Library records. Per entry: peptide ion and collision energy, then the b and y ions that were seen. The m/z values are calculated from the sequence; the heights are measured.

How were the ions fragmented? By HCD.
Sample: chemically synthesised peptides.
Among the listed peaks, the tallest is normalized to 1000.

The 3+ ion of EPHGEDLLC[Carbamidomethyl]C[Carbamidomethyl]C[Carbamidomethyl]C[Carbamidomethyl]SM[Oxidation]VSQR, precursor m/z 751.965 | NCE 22
682.238;1000 [y10++]
390.210;954 [y3]
891.421;558 [b8]
883.376;512 [y7]
602.222;488 [y9++]
723.345;488 [y6]
932.843;488 [b15++]
1203.437;442 [y9]
1043.407;419 [y8]
489.278;302 [y4]
522.207;256 [y8++]
1051.451;256 [b9]
526.229;233 [b9++]
778.337;233 [b7]
636.313;209 [y5]
175.119;186 [y1]
303.178;186 [y2]
738.780;186 [y11++]
442.192;163 [y7++]
686.260;163 [b11++]
1363.468;163 [y10]
1211.482;140 [b10]
766.275;116 [b12++]
446.214;93 [b8++]
606.245;93 [b10++]
809.791;93 [b13++]
1040.389;93 [b17++]
976.359;70 [b16++]
362.176;47 [y6++]

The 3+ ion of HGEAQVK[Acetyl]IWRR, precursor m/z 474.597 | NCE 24
642.862;1000 [y10++]
614.352;210 [y9++]
549.830;100 [y8++]
195.088;70 [b2]
624.336;60 [b10++]
175.119;50 [y1]
523.226;30 [b5]
324.130;20 [b3]
396.704;20 [b7++]
622.294;20 [b6]
792.400;20 [b7]
517.299;10 [y3]

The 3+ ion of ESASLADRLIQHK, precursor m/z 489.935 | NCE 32
490.785;1000 [y8++]
590.844;910 [y10++]
547.327;610 [y9++]
626.362;390 [y11++]
284.172;170 [y2]
669.878;150 [y12++]
455.267;130 [y7++]
147.113;120 [y1]
397.753;110 [y6++]
217.082;40 [b2]
412.230;40 [y3]
525.314;30 [y4]
980.564;30 [y8]
638.398;20 [y5]
909.526;20 [y7]
1056.568;20 [b10]

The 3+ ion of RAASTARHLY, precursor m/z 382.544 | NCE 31
426.233;1000 [b8++]
357.704;820 [b7++]
182.081;240 [y1]
482.775;200 [b9++]
714.401;120 [b7]
299.183;70 [b3]
386.215;70 [b4]
295.165;60 [y2]
558.299;60 [b6]
659.362;50 [y5]
487.262;40 [b5]
228.146;30 [b2]
588.325;30 [y4]
432.224;20 [y3]
760.410;20 [y6]

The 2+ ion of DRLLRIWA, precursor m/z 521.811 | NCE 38
464.298;1000 [y7++]
771.488;480 [y6]
658.404;380 [y5]
327.706;320 [b5++]
545.319;180 [y4]
498.303;120 [b4]
272.135;100 [b2]
385.219;60 [b3]
276.134;30 [y2]
654.405;30 [b5]

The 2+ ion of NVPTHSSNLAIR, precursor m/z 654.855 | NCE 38
760.431;1000 [y7]
1095.591;910 [y10]
449.249;740 [y8++]
548.299;420 [y10++]
897.490;380 [y8]
673.399;340 [y6]
175.119;220 [y1]
499.773;200 [y9++]
998.538;200 [y9]
214.119;120 [b2]
359.240;70 [y3]
586.367;70 [y5]
472.324;30 [y4]
288.203;20 [y2]
311.171;20 [b3]
511.257;20 [b10++]
597.833;20 [y11++]

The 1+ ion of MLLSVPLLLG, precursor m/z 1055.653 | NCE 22
512.344;1000 [y5]
980.621;300 [b9]
867.537;190 [b8]
544.316;110 [b5]
754.453;90 [b7]
445.248;20 [b4]

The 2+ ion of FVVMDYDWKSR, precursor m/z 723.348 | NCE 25
600.279;1000 [y9++]
247.144;643 [b2]
1100.483;643 [y8]
1199.551;643 [y9]
969.442;428 [y7]
346.213;357 [b3]
550.745;214 [y8++]
649.814;214 [y10++]
854.416;214 [y6]
262.151;143 [y2]
576.325;143 [y4]
691.352;143 [y5]
592.280;71 [b5]

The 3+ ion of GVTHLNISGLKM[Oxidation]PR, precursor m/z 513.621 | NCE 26
691.882;1000 [y12++]
641.358;689 [y11++]
572.829;672 [y10++]
508.288;310 [b5]
717.408;276 [y6]
804.440;241 [y7]
516.287;207 [y9++]
547.302;207 [y4]
622.331;207 [b6]
157.097;190 [b2]
660.386;172 [y5]
735.415;155 [b7]
402.723;138 [y7++]
359.207;121 [y6++]
879.468;121 [b9]
419.207;103 [y3]
258.145;86 [b3]
395.204;86 [b4]
272.172;69 [y2]
459.266;69 [y8++]
274.155;34 [y4++]
330.697;34 [y5++]
411.727;34 [b8++]
917.524;34 [y8]
992.552;34 [b10]
175.119;17 [y1]
1031.567;17 [y9]

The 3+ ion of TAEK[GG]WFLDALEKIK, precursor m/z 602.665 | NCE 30
816.483;1000 [y7]
817.451;830 [y12++]
929.567;430 [y8]
173.092;420 [b2]
701.456;390 [y6]
877.420;370 [b6]
630.419;330 [y5]
147.113;300 [y1]
752.930;290 [y11++]
517.334;280 [y4]
730.352;260 [b5]
852.970;250 [y13++]
1076.635;210 [y9]
465.287;170 [y8++]
631.861;170 [y10++]
351.231;150 [y6++]
388.292;140 [y3]
408.745;130 [y7++]
544.273;120 [b4]
1262.714;120 [y10]
260.197;100 [y2]
302.135;100 [b3]
538.821;100 [y9++]
439.214;80 [b6++]
495.756;60 [b7++]

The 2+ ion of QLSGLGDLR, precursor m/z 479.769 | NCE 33
717.389;1000 [y7]
460.251;780 [y4]
288.203;510 [y2]
630.357;350 [y6]
175.119;170 [y1]
573.336;170 [y5]
242.150;100 [b2]
830.473;70 [y8]
403.230;60 [y3]
287.171;50 [y5++]
329.182;30 [b3]
386.203;20 [b4]
359.198;10 [y7++]

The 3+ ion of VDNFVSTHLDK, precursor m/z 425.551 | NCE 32
700.362;1000 [y6]
799.431;510 [y7]
215.103;240 [b2]
512.283;230 [y4]
375.224;170 [y3]
613.330;170 [y5]
946.499;160 [y8]
147.113;130 [y1]
262.140;120 [y2]
329.146;80 [b3]
350.685;70 [y6++]
473.753;50 [y8++]
400.219;40 [y7++]
476.214;30 [b4]
256.645;20 [y4++]
307.169;20 [y5++]
588.288;20 [y10++]